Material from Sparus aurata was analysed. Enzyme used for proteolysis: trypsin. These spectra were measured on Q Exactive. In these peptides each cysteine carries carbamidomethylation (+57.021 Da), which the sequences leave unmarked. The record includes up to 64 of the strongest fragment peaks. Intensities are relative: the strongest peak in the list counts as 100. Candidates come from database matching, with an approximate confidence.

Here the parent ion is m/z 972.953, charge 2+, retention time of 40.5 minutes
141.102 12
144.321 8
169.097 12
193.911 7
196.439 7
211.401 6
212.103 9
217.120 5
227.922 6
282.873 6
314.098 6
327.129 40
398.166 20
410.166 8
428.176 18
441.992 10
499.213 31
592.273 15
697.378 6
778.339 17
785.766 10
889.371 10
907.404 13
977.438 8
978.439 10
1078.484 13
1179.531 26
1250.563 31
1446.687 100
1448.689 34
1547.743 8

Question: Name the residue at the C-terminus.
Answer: Lysine, K.

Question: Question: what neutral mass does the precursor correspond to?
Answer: With 1.00728 as the proton mass, (m/z − 1.00728) × 2 = 1943.891 Da.

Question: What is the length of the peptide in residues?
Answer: Length: 19 residues.

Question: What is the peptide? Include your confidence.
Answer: APNDTPVATTAQADNMAEK
Estimated confidence: 99%

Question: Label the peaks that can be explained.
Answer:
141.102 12 a2
144.321 8 ?
169.097 12 b2
193.911 7 ?
196.439 7 ?
211.401 6 ?
212.103 9 internal-PN
217.120 5 ?
227.922 6 ?
282.873 6 ?
314.098 6 ?
327.129 40 internal-PND
398.166 20 b4
410.166 8 ?
428.176 18 internal-PNDT
441.992 10 ?
499.213 31 b5
592.273 15 y5
697.378 6 ?
778.339 17 y7
785.766 10 ?
889.371 10 y8-NH3
907.404 13 ?
977.438 8 y9
978.439 10 y9 isotope
1078.484 13 y10
1179.531 26 y11
1250.563 31 y12
1446.687 100 y14
1448.689 34 ?
1547.743 8 y15